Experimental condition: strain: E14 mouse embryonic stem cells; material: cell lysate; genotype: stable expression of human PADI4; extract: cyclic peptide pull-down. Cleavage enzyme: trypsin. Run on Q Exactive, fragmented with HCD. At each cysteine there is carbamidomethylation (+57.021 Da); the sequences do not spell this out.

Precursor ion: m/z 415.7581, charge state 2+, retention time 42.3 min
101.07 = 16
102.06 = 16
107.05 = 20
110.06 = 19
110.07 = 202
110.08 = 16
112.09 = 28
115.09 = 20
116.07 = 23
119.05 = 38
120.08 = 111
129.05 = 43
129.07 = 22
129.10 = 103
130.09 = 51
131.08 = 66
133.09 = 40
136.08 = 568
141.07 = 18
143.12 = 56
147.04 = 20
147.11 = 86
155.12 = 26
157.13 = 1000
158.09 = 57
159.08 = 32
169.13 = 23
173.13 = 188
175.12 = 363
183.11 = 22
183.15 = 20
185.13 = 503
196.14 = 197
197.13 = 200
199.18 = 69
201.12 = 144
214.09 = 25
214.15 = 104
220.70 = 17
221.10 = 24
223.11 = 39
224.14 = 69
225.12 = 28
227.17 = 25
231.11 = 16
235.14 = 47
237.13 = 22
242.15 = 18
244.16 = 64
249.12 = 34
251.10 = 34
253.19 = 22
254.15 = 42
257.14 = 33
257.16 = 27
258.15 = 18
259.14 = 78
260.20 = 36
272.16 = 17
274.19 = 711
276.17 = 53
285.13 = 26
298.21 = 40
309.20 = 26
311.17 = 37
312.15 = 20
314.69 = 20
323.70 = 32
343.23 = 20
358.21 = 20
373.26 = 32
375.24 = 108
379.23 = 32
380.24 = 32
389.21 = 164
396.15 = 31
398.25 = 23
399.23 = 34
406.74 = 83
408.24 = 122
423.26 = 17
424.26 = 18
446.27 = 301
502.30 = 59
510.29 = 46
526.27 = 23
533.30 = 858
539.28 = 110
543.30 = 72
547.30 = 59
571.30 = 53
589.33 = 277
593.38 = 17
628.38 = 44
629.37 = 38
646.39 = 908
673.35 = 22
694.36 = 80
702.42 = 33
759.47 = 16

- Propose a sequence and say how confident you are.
  ALLSAVTR (prob. 0.99)

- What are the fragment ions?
  - imm R-NH3, 112.09
- internal SA-CO, 131.08
- internal SA-H2O, 141.07
- a2, 157.13
- y1-NH3, 158.09
- internal SA, 159.08
- internal LS-CO, 173.13
- y1, 175.12
- internal LS-H2O, 183.11
- b2, 185.13
- internal LL-CO, 199.18
- internal LS, 201.12
- internal LL, 227.17
- internal SAV, 258.15
- y2-NH3, 259.14
- internal LSA, 272.16
- y2, 276.17
- b3, 298.21
- y6-H2O^2+, 314.69
- y6^2+, 323.70
- y3-NH3, 358.21
- y3, 375.24
- y7^2+, 380.24
- y4, 446.27
- y5, 533.30
- y6-H2O, 628.38
- y6, 646.39
- y7, 759.47
Probable co-eluting peptide: RPPGYYSYLK/3 at m/z 415.22, with y1 147.11, y2 260.20, b4 408.24, y3 423.26, y4 510.29, b5 571.30, y5 673.35